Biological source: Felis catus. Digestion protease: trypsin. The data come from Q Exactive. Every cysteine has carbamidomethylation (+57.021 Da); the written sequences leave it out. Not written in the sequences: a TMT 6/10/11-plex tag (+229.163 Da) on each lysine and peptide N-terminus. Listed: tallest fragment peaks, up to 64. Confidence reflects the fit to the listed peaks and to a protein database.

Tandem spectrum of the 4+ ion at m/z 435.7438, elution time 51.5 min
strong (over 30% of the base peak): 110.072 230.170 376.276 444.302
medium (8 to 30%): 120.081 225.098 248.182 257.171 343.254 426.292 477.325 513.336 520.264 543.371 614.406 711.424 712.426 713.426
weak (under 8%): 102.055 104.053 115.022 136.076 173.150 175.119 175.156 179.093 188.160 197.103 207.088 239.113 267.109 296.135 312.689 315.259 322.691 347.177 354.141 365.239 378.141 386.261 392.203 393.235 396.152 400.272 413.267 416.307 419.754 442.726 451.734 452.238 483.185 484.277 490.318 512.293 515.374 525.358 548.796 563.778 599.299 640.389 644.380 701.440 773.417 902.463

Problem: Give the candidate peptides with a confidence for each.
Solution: LTVASHEEMHK (almost certain, 99%)

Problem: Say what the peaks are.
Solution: 376.28 (y(1)); 513.34 (y(2)); 257.17 (y(2)^2); 644.38 (y(3)); 322.69 (y(3)^2); 773.42 (y(4)); 902.46 (y(5)); 451.73 (y(5)^2); 520.26 (y(6)^2); 347.18 (y(6)^3); 563.78 (y(7)^2); 599.30 (y(8)^2); 343.25 (b(1)); 444.30 (b(2)); 543.37 (b(3)); 614.41 (b(4)); 701.44 (b(5)); 419.75 (b(6)^2); 484.28 (b(7)^2); 548.80 (b(8)^2); 442.73 (y(5)-H2O^2); 426.29 (b(2)-H2O); 525.36 (b(3)-H2O); 315.26 (a(1)); 416.31 (a(2)); 515.37 (a(3)); 197.10 (internal-SH-CO); 207.09 (internal-SH-H2O); 225.10 (internal-SH); 239.11 (internal-HE-CO); 267.11 (internal-HE); 296.14 (internal-ASH); 354.14 (internal-SHE); 378.14 (internal-HEE-H2O); 396.15 (internal-HEE); 483.19 (internal-SHEE); 102.06 (E immonium); 104.05 (M immonium); 110.07 (H immonium); 230.17 (intact tag); 452.24 (y(5)^2 M+1)

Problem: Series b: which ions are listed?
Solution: b1, b2, b3, b4, b5, b6, b7 and b8.

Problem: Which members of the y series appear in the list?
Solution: y1, y2, y3, y4, y5, y6, y7 and y8.

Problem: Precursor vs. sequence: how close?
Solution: Taking 435.7433 as the calculated m/z, the error equals +1.1 ppm.

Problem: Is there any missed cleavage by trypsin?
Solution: None present.